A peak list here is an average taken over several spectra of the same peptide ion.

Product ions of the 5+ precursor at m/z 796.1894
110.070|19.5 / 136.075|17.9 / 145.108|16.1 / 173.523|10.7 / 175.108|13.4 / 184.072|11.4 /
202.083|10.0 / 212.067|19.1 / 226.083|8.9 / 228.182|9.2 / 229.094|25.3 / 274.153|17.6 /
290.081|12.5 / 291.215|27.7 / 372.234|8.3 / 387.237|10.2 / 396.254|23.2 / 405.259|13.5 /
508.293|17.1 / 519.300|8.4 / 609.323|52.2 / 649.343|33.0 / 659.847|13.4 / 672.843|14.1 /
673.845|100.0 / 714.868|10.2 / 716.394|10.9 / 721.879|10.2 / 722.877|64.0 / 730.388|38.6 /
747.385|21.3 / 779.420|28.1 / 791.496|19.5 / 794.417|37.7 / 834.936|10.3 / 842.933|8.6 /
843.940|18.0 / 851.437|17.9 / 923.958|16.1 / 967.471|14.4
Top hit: (+144.10)-EIQNNK(+144.10)SDEIQNNNNSC(+57.02)EIFNNYDK(+144.10)NNK(+144.10)
ID confidence: 0.99
Modifications: an iTRAQ 4-plex tag on the N-terminus, an iTRAQ 4-plex tag on K6, carbamidomethylation on C17, an iTRAQ 4-plex tag on K25 and an iTRAQ 4-plex tag on K28; Elemental formula: C154[13C]12H262N48[15N]4O59S; Monoisotopic mass: 3975.9104 Da; Matched intensity: 81%; Stretches of unproven order: Q3-K6, S7-D8, N21-D24
Peak identities:
136.075 immonium Y
145.108 intact tag
184.072 internal NS-18
202.083 internal NS
229.094 internal NN
274.153 b(1)
290.081 internal C(+57.02)E
291.215 y(1)
387.237 b(2)
396.254 y(4)^2+
405.259 y(2)
508.293 b(6)^2+
519.300 y(3)
609.323 b(8)^2+
649.343 y(8)^2+
673.845 b(9)^2+
721.879 b(10)-17^2+
722.877 y(9)^2+
730.388 b(10)^2+
779.420 y(10)^2+
791.496 y(4)
794.417 b(11)^2+
834.936 y(11)-18^2+
842.933 b(12)-17^2+
843.940 y(11)^2+
851.437 b(12)^2+
923.958 y(12)^2+
967.471 y(13)^2+

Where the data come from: The analysed material came from Plasmodium falciparum. Method used for fragmentation: HCD.